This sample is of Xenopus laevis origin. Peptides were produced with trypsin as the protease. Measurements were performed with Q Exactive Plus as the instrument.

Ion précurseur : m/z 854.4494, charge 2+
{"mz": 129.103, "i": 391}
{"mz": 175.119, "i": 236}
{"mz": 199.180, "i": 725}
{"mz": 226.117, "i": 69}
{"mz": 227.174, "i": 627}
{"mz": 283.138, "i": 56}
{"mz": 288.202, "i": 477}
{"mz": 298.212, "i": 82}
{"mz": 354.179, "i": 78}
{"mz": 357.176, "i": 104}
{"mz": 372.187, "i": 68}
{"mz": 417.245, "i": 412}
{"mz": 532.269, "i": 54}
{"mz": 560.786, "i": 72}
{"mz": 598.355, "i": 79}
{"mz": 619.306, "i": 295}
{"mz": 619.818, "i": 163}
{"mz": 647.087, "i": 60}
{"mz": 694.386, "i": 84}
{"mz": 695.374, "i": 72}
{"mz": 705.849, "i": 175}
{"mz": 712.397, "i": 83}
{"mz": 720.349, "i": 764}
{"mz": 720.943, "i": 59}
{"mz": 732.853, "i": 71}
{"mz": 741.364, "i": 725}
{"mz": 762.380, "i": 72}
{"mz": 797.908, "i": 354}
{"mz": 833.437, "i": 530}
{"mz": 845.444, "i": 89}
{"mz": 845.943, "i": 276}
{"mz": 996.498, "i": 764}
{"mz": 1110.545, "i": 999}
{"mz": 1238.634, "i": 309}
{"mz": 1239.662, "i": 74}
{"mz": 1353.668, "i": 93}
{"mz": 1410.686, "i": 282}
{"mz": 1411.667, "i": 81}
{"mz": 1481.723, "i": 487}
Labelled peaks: 175.119 = y(1) | 288.202 = y(2) | 417.245 = y(3) | 532.269 = y(4) | 619.306 = y(5) | 720.349 = y(6) | 833.437 = y(7) | 996.498 = y(8) | 1110.545 = y(9) | 1238.634 = y(10) | 619.818 = y(10)^2 | 1353.668 = y(11) | 1410.686 = y(12) | 705.849 = y(12)^2 | 1481.723 = y(13) | 741.364 = y(13)^2 | 797.908 = y(14)^2 | 227.174 = b(2) | 298.212 = b(3) | 598.355 = b(6) | 712.397 = b(7) | 732.853 = y(13)-17^2 | 694.386 = b(7)-18 | 695.374 = b(7)-17 | 199.180 = a(2) | 845.444 = p-18^2 | 845.943 = p-17^2 | 357.176 = internal LAGD | 372.187 = internal AGDK
Best candidate: ILAGDKNYITSDELR
Certainty: 99%
Also possible: nothing close
Error: +0.2 ppm
Intensity explained: 90%
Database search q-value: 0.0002
Precursor neutral mass: 1706.884 Da